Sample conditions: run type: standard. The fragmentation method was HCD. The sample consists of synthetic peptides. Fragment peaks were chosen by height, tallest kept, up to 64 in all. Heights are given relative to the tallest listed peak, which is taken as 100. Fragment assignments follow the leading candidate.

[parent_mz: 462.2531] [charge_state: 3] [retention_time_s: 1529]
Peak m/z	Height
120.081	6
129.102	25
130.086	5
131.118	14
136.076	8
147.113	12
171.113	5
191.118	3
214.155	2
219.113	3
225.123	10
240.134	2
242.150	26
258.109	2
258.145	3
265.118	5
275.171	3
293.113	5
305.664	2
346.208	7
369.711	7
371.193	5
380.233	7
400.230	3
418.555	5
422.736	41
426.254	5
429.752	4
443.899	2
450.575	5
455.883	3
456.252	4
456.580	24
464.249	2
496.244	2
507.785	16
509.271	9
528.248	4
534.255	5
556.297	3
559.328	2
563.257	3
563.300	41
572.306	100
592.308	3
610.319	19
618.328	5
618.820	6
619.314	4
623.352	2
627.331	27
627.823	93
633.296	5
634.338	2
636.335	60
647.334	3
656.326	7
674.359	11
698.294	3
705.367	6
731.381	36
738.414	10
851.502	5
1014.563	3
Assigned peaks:
y1-H2O	129.102
y1-NH3	130.086
Y immonium	136.076
y1	147.113
a2	214.155
b2-NH3	225.123
b2	242.150
internal QE	258.109
y2-NH3	258.145
internal TY	265.118
y2	275.171
internal EY	293.113
y5^2+	305.664
y3	346.208
y6^2+	369.711
b3	371.193
y7^2+	426.254
parent-H2O^3+	456.252
parent-NH3^3+	456.580
internal KTYA	464.249
y8^2+	507.785
y4	509.271
b4	534.255
y9-H2O^2+	563.300
y9^2+	572.306
y5-H2O	592.308
y5	610.319
y10-H2O^2+	627.331
y10-NH3^2+	627.823
y10^2+	636.335
b5	647.334
y6	738.414
y7	851.502
y8	1014.563
Suggested sequence: LQEYIKTYAQK (99%)
Modified residues: none
Formula: C64H101N15O19
Theoretical neutral mass: 1383.7398 Da
Precursor mass error: -1.7 ppm
Order not fixed by the main ion series: none